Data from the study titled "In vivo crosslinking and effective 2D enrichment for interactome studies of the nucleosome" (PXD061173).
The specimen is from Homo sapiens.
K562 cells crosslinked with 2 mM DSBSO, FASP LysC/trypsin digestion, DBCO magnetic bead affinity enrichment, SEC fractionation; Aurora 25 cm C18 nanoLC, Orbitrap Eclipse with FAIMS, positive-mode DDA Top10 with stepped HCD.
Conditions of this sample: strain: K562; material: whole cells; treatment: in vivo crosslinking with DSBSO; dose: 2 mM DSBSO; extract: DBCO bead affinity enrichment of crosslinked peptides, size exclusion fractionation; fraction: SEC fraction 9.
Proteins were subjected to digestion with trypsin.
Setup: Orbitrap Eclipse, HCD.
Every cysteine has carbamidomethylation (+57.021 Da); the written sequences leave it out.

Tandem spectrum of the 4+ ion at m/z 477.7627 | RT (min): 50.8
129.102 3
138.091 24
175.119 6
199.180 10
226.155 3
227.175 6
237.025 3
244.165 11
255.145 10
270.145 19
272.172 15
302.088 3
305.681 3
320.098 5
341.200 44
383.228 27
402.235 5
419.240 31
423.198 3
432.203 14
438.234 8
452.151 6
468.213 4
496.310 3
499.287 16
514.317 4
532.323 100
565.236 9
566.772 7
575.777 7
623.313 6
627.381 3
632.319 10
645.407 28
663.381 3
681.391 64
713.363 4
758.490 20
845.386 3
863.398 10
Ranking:
#1 ELGLYQLAM[Oxidation]DIIIMIR (90%)
PTMs: oxidation on M9; Formula: C86H146N20O24S2; Theoretical neutral mass: 1907.0260 Da; Backbone bonds with an ion: 5 of 15; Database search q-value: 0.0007; Protein: Cyclic nucleotide-binding domain-containing protein 2 (CNBD2, Q96M20); Organism: Homo sapiens
Ion assignments: {"175.12": "y1+", "419.24": "y3+", "514.32": "y4-H2O+", "532.32": "y4+", "645.41": "y5+", "758.49": "y6+"}